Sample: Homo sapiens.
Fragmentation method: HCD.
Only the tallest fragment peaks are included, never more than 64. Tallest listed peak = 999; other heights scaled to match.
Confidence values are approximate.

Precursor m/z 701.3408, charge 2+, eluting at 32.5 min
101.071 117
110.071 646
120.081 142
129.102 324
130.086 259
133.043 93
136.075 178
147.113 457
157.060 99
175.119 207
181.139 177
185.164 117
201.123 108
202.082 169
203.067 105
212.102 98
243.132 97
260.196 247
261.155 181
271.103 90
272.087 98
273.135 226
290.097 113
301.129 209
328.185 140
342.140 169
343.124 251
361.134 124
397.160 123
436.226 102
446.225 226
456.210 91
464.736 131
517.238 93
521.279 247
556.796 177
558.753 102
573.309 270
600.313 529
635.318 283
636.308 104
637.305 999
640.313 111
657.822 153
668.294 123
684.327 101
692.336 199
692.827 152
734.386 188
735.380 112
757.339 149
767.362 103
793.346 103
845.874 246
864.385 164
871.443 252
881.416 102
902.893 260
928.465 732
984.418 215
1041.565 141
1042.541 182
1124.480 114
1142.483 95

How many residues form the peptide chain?
The peptide has 13 residues.

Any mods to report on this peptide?
Yes. Modification list: deamidation on N2 and carbamidomethylation on C10.

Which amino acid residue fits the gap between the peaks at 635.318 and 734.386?
Between the peaks lies a gap of 99.068, matching valine (V), for which the residue mass is 99.068.

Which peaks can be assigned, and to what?
147.11: y1 +K, 260.20: y2 +I, 521.28: y4 +C(+57.02)T, 635.32: y5 +N, 734.39: y6 +V, 871.44: y7 +H, 436.23: y7++, 928.47: y8 +G, 464.74: y8++, 556.80: y10++ +AL, 600.31: y11++ +S, 657.82: y12++ +N(+0.98), 203.07: b2 +SN(+0.98), 290.10: b3 +S, 361.13: b4 +A, 668.29: b7 +LGH, 767.36: b8 +V, 881.42: b9 +N, 1142.48: b11 +C(+57.02)T, 129.10: y1-H2O, 130.09: y1-NH3, 272.09: b3-H2O, 343.12: b4-H2O, 456.21: b5-H2O, 864.39: b9-NH3, 1124.48: b11-H2O, 692.34: p-H2O++, 692.83: p-NH3++, 110.07: H immonium, 133.04: C(cam) immonium

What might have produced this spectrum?
* SN(+0.98)SALGHVNC(+57.02)TIK 0.99